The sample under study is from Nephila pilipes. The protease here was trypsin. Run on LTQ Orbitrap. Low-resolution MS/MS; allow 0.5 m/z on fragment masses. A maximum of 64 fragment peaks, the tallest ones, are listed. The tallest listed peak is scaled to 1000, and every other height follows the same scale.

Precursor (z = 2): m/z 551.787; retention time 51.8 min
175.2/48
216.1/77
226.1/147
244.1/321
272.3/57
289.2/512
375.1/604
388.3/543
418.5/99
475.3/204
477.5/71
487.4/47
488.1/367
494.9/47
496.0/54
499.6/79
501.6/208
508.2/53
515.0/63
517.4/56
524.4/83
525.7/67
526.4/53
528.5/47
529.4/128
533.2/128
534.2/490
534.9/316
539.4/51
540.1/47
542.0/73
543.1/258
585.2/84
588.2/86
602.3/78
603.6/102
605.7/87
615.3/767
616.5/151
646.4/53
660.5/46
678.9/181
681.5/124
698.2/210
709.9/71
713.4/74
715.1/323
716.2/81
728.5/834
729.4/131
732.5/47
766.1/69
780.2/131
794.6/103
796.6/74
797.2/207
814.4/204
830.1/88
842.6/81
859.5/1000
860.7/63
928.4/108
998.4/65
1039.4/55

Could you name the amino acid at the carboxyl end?
Arginine [R].

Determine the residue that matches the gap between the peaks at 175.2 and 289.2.
The interval measures 114.0 and matches asparagine (N), residue mass 114.0.

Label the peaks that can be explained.
y1 = 175.2 | y2 = 289.2 | y3 = 388.3 | y5 = 615.3 | y6 = 728.5 | y7 = 859.5 | y8^2+ = 494.9 | b2 = 244.1 | b3 = 375.1 | b4 = 488.1 | b5 = 602.3 | b7 = 814.4 | b8 = 928.4 | b2-H2O = 226.1 | b5-NH3 = 585.2 | b7-H2O = 796.6 | a2 = 216.1 | parent-H2O^2+ = 543.1 | y5 iso1 = 616.5 | y6 iso1 = 729.4 | y7 iso1 = 860.7

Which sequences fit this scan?
NEMLNLVNR
Certainty: 99%